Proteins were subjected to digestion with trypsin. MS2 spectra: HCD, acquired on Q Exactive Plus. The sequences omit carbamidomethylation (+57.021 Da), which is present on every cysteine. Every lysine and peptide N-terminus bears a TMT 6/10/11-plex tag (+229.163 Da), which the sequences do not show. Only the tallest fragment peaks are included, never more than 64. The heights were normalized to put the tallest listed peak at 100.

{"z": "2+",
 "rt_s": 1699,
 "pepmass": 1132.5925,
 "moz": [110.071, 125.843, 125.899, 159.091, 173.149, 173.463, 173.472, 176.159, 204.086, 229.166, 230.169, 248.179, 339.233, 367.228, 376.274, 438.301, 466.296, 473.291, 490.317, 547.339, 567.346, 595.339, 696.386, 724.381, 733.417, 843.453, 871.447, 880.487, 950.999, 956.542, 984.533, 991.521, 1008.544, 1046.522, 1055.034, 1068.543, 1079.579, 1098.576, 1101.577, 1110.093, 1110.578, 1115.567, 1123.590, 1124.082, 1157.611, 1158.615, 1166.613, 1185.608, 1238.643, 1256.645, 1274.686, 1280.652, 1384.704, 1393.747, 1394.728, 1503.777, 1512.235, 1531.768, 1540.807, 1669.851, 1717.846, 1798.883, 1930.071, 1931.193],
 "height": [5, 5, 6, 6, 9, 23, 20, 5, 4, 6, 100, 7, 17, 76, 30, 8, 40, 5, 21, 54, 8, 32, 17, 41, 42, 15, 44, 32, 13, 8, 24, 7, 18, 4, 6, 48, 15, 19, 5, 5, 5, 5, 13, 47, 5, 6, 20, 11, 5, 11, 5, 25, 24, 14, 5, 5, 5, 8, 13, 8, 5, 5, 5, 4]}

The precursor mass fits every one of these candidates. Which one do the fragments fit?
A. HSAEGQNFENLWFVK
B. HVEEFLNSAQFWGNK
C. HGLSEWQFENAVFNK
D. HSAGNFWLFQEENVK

Candidate B.

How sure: confident
Assigned peaks: {"376.274": "y1", "490.317": "y2", "547.339": "y3", "733.417": "y4", "880.487": "y5", "1008.544": "y6", "1079.579": "y7", "1166.613": "y8", "1280.652": "y9", "1393.747": "y10", "1540.807": "y11", "1669.851": "y12", "1798.883": "y13", "367.228": "b1", "466.296": "b2", "595.339": "b3", "724.381": "b4", "871.447": "b5", "984.533": "b6", "1098.576": "b7", "1185.608": "b8", "1256.645": "b9", "1384.704": "b10", "1531.768": "b11", "1717.846": "b12", "473.291": "y2-NH3", "991.521": "y6-NH3", "1238.643": "b9-H2O", "339.233": "a1", "438.301": "a2", "567.346": "a3", "696.386": "a4", "843.453": "a5", "956.542": "a6", "1157.611": "a8", "1503.777": "a11", "1123.590": "precursor-H2O++", "1124.082": "precursor-NH3++", "110.071": "imm. H", "159.091": "imm. W", "230.169": "intact tag", "1158.615": "a8 isotope"}